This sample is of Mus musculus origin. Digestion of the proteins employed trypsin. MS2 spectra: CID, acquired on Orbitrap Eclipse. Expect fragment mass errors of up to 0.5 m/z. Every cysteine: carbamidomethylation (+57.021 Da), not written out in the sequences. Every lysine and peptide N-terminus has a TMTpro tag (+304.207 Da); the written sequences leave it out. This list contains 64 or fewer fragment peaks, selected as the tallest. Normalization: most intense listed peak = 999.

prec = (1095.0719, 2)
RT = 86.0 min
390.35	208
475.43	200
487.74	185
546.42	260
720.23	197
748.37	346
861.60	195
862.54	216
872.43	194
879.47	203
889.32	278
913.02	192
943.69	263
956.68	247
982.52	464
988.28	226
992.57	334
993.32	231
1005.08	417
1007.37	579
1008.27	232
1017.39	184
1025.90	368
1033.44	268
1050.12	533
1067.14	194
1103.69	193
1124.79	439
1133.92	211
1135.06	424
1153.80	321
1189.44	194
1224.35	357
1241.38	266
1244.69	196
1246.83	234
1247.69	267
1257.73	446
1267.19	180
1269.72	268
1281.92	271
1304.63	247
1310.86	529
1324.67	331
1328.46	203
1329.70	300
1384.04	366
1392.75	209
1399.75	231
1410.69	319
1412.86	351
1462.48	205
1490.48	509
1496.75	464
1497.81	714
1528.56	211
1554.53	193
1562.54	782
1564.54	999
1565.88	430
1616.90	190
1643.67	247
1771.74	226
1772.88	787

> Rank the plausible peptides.
IGAFSYGSGLAASFFSFR [very high, 99%]

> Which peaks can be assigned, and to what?
982.52 b7-H2O | 1496.75 y14 | 1257.73 b10 | 943.69 b6 | 546.42 b3 | 1643.67 y15 | 1246.83 y12 | 1399.75 b12 | 1771.74 y17 | 1392.75 y13-NH3 | 390.35 a1 | 475.43 b2 | 861.60 y7 | 1189.44 y11

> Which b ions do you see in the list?
b2, b3, b6, b10 and b12.

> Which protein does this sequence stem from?
Hydroxymethylglutaryl-CoA synthase, mitochondrial (Hmgcs2, P54869), residues 407 to 424.